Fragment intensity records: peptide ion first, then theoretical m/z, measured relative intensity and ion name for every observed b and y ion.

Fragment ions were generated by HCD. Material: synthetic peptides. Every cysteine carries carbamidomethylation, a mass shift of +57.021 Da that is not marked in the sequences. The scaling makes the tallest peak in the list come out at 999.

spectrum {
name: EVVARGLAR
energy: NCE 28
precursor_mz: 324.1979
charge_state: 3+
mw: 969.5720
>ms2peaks
[175.119, 78][y1] [246.156, 29][y2] [286.685, 97][y5++] [322.204, 877][y6++] [359.240, 10][y3] [363.219, 21][b7++] [371.738, 999][y7++] [416.262, 76][y4]
[421.272, 70][y8++] [555.325, 29][b5]
}

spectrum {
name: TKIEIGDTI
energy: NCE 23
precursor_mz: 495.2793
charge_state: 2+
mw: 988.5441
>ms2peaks
[132.102, 632][y1] [230.150, 452][b2] [233.150, 536][y2] [343.234, 140][b3] [348.177, 38][y3] [379.208, 69][b7++] [405.198, 123][y4] [429.732, 420][b8++]
[472.277, 427][b4] [518.282, 330][y5] [585.361, 678][b5] [642.382, 108][b6] [647.325, 71][y6] [757.409, 609][b7] [760.409, 243][y7] [858.457, 999][b8]
[888.504, 30][y8]
}

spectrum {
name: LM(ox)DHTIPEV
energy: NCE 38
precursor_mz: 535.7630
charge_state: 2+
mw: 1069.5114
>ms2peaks
[118.086, 512][y1] [247.129, 120][y2] [257.110, 31][b4++] [261.127, 53][b2] [307.634, 114][b5++] [344.182, 750][y3] [376.154, 98][b3] [513.213, 389][b4]
[614.260, 999][b5] [727.344, 620][b6] [953.440, 61][b8]
}

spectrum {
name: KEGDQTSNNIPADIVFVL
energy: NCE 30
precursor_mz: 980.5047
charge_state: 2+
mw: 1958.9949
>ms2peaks
[132.102, 23][y1] [231.170, 144][y2] [258.145, 15][b2] [378.239, 68][y3] [430.193, 33][b4] [477.307, 12][y4] [487.712, 104][b9++] [544.254, 164][b10++]
[558.252, 29][b5] [628.299, 29][b12++] [659.299, 58][b6] [685.813, 660][b13++] [742.355, 531][b14++] [746.332, 43][b7] [791.889, 286][b15++] [860.374, 33][b8]
[865.423, 156][b16++] [873.508, 115][y8] [914.957, 71][b17++] [974.417, 133][b9] [1087.501, 999][b10] [1255.591, 40][b12] [1370.618, 83][b13] [1483.702, 22][b14]
}

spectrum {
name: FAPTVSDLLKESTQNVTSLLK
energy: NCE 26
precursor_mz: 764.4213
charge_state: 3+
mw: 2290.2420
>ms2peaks
[147.113, 54][y1] [219.113, 201][b2] [260.197, 42][y2] [373.281, 15][y3] [460.313, 20][y4] [516.282, 15][b5] [561.361, 91][y5] [660.429, 34][y6]
[674.378, 74][y12++] [730.920, 77][y13++] [774.472, 67][y7] [787.462, 73][y14++] [844.975, 105][y15++] [888.491, 448][y16++] [902.531, 59][y8] [938.025, 366][y17++]
[988.549, 235][y18++] [1003.578, 56][y9] [1037.076, 999][y19++] [1072.594, 45][y20++] [1073.076, 58][b20++] [1090.610, 58][y10] [1219.653, 81][y11] [1347.748, 41][y12]
}

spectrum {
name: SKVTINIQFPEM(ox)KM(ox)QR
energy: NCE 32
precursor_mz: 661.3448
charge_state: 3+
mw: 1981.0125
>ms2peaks
[175.119, 121][y1] [216.134, 999][b2] [303.178, 58][y2] [315.203, 514][b3] [322.192, 33][b6++] [363.175, 55][y5++] [378.734, 57][b7++] [416.250, 107][b4]
[450.213, 90][y3] [476.223, 358][y7++] [529.334, 111][b5] [549.757, 126][y8++] [578.308, 82][y4] [613.786, 86][y9++] [643.377, 186][b6] [670.328, 109][y10++]
[725.343, 85][y5] [756.461, 124][b7] [783.892, 148][y12++] [834.416, 418][y13++] [854.386, 77][y6] [883.950, 383][y14++] [951.439, 773][y7] [1031.588, 63][b9]
[1098.507, 320][y8] [1226.566, 193][y9] [1339.650, 38][y10] [1453.693, 35][y11]
}

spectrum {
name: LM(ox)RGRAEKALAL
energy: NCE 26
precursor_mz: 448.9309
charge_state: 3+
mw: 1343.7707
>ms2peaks
[132.102, 559][y1] [203.139, 478][y2] [315.679, 37][b5++] [316.223, 11][y3] [415.719, 28][b7++] [464.782, 19][y9++] [479.766, 89][b8++] [515.285, 412][b9++]
[571.827, 877][b10++] [607.345, 999][b11++] [616.351, 296][y11++]
}

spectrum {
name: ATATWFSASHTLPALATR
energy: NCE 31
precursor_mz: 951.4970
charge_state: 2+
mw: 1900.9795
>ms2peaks
[173.092, 140][b2] [175.119, 174][y1] [244.129, 31][b3] [276.167, 31][y2] [345.177, 269][b4] [347.204, 135][y3] [460.288, 45][y4] [531.256, 87][b5]
[612.838, 122][y12++] [628.378, 999][y6] [686.373, 220][y13++] [741.462, 295][y7] [779.412, 133][y14++] [829.936, 160][y15++] [842.509, 560][y8] [865.455, 48][y16++]
[979.568, 466][y9] [1060.485, 37][b10] [1066.600, 576][y10] [1137.637, 323][y11] [1161.532, 122][b11] [1224.670, 811][y12] [1274.616, 95][b12] [1371.738, 512][y13]
[1557.817, 93][y14]
}

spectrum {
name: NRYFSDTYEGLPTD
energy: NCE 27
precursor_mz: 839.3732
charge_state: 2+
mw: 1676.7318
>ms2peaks
[134.045, 2][y1] [235.092, 83][y2] [271.151, 11][b2] [332.145, 999][y3] [434.215, 7][b3] [442.698, 4][b7++] [445.229, 23][y4] [502.251, 6][y5]
[524.230, 6][b8++] [581.283, 21][b4] [588.751, 13][b9++] [617.262, 39][b10++] [631.293, 9][y6] [668.315, 7][b5] [673.804, 10][b11++] [722.331, 7][b12++]
[783.342, 53][b6] [794.357, 3][y7] [884.390, 33][b7] [1047.453, 29][b8] [1176.496, 59][b9] [1233.517, 133][b10] [1346.601, 602][b11]
}

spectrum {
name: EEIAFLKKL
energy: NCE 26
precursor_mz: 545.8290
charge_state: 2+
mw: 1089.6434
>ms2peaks
[132.102, 214][y1] [259.092, 846][b2] [260.197, 356][y2] [324.726, 42][y5++] [360.244, 110][y6++] [372.177, 173][b3] [388.292, 267][y3] [416.786, 408][y7++]
[443.214, 98][b4] [480.282, 379][b8++] [481.308, 124][y8++] [501.376, 245][y4] [590.282, 69][b5] [648.444, 565][y5] [703.366, 83][b6] [719.481, 999][y6]
[831.461, 41][b7] [832.565, 618][y7] [959.556, 193][b8]
}

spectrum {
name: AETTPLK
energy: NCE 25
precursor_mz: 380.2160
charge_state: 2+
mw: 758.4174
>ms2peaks
[147.113, 160][y1] [201.087, 536][b2] [260.197, 59][y2] [357.250, 535][y3] [458.297, 106][y4] [559.345, 999][y5] [688.388, 288][y6]
}

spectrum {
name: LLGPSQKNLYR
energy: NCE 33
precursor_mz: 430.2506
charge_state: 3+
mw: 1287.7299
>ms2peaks
[175.119, 237][y1] [227.175, 89][b2] [284.197, 16][b3] [338.182, 62][y2] [411.235, 23][y6++] [451.266, 76][y3] [454.751, 69][y7++] [503.277, 275][y8++]
[531.788, 999][y9++] [565.309, 213][y4] [588.330, 318][y10++] [693.404, 144][y5] [821.463, 106][y6] [908.495, 154][y7] [1005.548, 27][y8]
}

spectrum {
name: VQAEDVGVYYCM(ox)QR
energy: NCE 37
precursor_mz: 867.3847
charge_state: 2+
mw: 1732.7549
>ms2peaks
[175.119, 201][y1] [228.134, 999][b2] [299.171, 272][b3] [303.178, 92][y2] [428.214, 52][b4] [450.213, 40][y3] [543.241, 84][b5] [610.244, 97][y4]
[699.331, 20][b7] [773.307, 151][y5] [936.370, 250][y6] [1035.439, 50][y7] [1092.460, 250][y8] [1191.529, 75][y9] [1306.555, 45][y10] [1435.598, 28][y11]
[1506.635, 44][y12]
}